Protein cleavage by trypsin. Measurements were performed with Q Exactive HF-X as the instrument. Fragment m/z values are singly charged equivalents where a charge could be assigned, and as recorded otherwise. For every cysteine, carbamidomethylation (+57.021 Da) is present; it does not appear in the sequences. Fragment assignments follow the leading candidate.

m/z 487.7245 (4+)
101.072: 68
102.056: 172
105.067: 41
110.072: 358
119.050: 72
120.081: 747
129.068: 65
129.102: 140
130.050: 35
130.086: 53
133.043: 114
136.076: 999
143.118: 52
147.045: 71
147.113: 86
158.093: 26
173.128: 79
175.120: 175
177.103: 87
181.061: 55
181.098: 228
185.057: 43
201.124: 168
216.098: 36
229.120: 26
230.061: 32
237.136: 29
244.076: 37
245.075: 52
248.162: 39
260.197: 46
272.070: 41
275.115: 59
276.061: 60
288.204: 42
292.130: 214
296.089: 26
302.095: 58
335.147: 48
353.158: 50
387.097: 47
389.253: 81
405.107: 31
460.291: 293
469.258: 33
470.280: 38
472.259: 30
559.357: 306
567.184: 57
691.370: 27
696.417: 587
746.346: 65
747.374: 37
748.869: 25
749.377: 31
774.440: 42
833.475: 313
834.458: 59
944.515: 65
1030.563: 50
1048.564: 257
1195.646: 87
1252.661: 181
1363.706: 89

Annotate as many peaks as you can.
136.076 immonium Y, 120.081 immonium F, 696.417 y6, 110.072 immonium H, 833.475 y7, 559.357 y5, 460.291 y4, 1048.564 y9, 292.130 b2, 1252.661 y11, 175.120 y1, 102.056 immonium E, 133.043 immonium C(cam), 1195.646 y10, 389.253 y3, 101.072 immonium Q, 944.515 y8-NH3, 567.184 b4, 245.075 int DE, 353.158 int SQH, 1030.563 y9-H2O, 335.147 int SQH-H2O, 387.097 int CDE-H2O, 288.204 y2, 216.098 int SQ, 405.107 int CDE, 749.377 y13++ isotope, 237.136 int HV, 158.093 y1-NH3, 748.869 y13++

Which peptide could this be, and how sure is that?
YQCDEGFSQHHVATIR
Match confidence: 0.99

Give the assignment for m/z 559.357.
The ion y5 gives the peak at m/z 559.357; it corresponds to the last 5 residues (VATIR), charge 1+.

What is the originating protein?
Neurocan core protein (Ncan, P55067), residues 1183 to 1198.